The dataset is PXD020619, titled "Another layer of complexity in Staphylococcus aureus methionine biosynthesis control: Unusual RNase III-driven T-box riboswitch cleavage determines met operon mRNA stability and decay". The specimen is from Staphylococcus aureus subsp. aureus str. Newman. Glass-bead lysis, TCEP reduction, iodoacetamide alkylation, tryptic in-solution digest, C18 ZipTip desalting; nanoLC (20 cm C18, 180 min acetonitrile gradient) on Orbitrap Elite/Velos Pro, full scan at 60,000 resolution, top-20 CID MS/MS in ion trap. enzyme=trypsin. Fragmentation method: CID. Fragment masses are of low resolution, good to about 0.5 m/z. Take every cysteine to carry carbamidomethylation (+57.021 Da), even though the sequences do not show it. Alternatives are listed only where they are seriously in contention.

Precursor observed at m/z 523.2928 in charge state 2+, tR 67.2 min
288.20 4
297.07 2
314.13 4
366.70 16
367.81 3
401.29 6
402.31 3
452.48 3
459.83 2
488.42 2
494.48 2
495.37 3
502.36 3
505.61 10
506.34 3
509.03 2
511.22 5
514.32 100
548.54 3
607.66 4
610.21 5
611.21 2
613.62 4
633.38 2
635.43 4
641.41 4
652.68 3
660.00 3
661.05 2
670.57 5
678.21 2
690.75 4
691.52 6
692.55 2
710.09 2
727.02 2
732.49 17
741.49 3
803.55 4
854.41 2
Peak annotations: 288.20 y(2); 401.29 y(3); 548.54 y(4); 635.43 y(5); 732.49 y(6); 366.70 y(6)++; 803.55 y(7); 314.13 b(3); 297.07 b(3)-NH3; 741.49 b(7)-NH3; 854.41 b(8)-NH3; 514.32 prec-H2O++
Call: QNAPSFIIR
P(correct): 0.99
Modified residues: none
Calculated monoisotopic mass: 1044.5716 Da
Precursor mass error: -0.6 ppm
Matched intensity: 64%
Cleavages seen: 6 of 8
Measured neutral mass: 1044.571 Da